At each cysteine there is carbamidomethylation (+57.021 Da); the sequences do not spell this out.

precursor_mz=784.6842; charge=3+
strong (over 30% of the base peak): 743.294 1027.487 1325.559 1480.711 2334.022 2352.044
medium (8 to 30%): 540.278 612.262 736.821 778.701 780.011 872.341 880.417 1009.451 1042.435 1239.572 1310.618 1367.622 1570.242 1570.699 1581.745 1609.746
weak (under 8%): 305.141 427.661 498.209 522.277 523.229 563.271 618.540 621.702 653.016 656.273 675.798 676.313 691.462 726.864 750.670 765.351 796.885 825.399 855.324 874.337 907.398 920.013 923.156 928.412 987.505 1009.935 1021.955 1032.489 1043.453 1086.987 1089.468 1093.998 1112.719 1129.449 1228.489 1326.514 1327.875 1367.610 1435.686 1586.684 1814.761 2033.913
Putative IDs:
1. HSK[+86.0368]TPENFPDAGLEMNYCR (very likely, 85%)
PTMs: hydroxyisobutyrylation on K3
Elemental formula: C100H150N28O34S2
Precursor mass error: -0.1 ppm
Matched intensity: 71%
Stretches of unproven order: H1-T4, P5-E6
Fragment annotation:
mz,ion
2352.04,parent
1027.49,b8
1325.56,y11
1480.71,b13
743.29,y5
1367.62,b12
872.34,y6
880.42,b7
1239.57,b10
1009.45,b17(2+)
1310.62,b11
1042.44,y8
612.26,y4
1609.75,b14
540.28,b4
1581.75,a14
736.82,y12(2+)
675.80,b12-NH3(2+)
855.32,y6-NH3
1586.68,y13
1089.47,b18(2+)
498.21,y3
427.66,y6-H2O(2+)
1228.49,y10
522.28,b4-H2O

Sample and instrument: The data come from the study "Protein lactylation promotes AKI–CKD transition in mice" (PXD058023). Origin (species): Mus musculus. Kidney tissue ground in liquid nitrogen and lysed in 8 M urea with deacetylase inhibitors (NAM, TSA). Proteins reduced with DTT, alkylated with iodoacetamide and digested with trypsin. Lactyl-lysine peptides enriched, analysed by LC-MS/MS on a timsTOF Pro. Sample conditions: material: kidney. Proteolysis: trypsin. For these measurements the instrument was timsTOF Pro. These are deconvoluted peaks, so an ion of higher charge, the precursor included, can appear at its 1+ m/z.